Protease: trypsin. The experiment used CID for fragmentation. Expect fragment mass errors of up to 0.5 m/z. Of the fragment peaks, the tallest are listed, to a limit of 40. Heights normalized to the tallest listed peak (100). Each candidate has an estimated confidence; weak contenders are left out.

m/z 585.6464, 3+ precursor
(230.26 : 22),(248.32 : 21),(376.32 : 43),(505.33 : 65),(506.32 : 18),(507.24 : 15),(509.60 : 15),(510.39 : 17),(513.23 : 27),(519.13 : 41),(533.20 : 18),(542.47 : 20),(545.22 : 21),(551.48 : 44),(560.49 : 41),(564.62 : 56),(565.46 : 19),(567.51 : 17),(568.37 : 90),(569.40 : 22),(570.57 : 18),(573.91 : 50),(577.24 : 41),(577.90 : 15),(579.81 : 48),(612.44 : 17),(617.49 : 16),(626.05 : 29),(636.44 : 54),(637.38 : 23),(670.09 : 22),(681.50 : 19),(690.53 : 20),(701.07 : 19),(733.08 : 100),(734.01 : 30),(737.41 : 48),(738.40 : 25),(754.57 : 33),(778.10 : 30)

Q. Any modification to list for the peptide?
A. Yes, record a TMT 6/10/11-plex tag on K6 and a TMT 6/10/11-plex tag on K11.

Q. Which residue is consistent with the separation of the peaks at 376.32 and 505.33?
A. For a gap of 129.01, the match is glutamate (E), with residue mass 129.04.

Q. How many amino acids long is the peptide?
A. The peptide has 11 residues.

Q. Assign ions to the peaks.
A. y1 (376.32); y2 (505.33); y2+i (506.32); y9^3 (519.13); b8-H2O^2 (551.48); b8^2 (560.49); precursor-H2O^3 (579.81); y6^2 (612.44); b9^2 (626.05); y3 (636.44); y3+i (637.38); y7^2 (670.09); b10-H2O^2 (681.50); b10^2 (690.53); y4 (737.41); y4+i (738.40); y9^2 (778.10)

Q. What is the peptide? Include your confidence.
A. LSSEDK[+229.1629]ETMEK[+229.1629] 0.99

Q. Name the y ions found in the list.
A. y1, y2, y3, y4, y6, y7 and y9.